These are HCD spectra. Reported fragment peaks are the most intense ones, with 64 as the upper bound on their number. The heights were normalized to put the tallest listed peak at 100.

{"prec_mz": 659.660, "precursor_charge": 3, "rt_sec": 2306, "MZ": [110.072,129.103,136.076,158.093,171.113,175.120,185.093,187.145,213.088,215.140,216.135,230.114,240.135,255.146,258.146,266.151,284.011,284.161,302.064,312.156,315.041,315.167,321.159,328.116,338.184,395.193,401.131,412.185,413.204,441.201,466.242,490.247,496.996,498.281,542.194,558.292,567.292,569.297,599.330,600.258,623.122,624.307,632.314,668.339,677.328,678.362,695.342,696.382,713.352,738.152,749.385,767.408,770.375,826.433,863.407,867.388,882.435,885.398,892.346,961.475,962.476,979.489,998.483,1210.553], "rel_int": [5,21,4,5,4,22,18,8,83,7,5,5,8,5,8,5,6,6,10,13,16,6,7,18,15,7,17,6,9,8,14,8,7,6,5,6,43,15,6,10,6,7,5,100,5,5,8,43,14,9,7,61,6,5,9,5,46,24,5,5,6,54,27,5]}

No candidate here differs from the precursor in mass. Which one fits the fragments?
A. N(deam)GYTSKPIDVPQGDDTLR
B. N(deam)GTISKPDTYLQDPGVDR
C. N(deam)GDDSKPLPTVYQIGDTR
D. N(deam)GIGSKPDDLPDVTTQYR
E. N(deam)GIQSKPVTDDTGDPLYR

Option D, N(deam)GIGSKPDDLPDVTTQYR. Match counts for b and y ions: 1 for A, 1 for B, 1 for C, 14 for D and 3 for E.

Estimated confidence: 99%
Ions assigned:
y_1 175.120
y_2 338.184
y_3 466.242
y_4 567.292
y_5 668.339
y_6 767.408
y_7 882.435
y_8 979.489
y_8(2+) 490.247
b_6 558.292
b_8 770.375
b_9 885.398
b_10 998.483
b_12 1210.553
y_1-NH3 158.093
y_2-NH3 321.159
y_8-H2O 961.475
b_5-H2O 412.185
b_9-H2O 867.388
a_3 258.146
internal-GI 171.113
internal-PD-CO 185.093
internal-PD 213.088
internal-SK 216.135
internal-TQ 230.114
internal-PDV 312.156
internal-GIGS 315.167
internal-PDD 328.116
internal-PDVT 413.204
internal-PDDL 441.201
Imm-Y 136.076
y_8-H2O isotope 962.476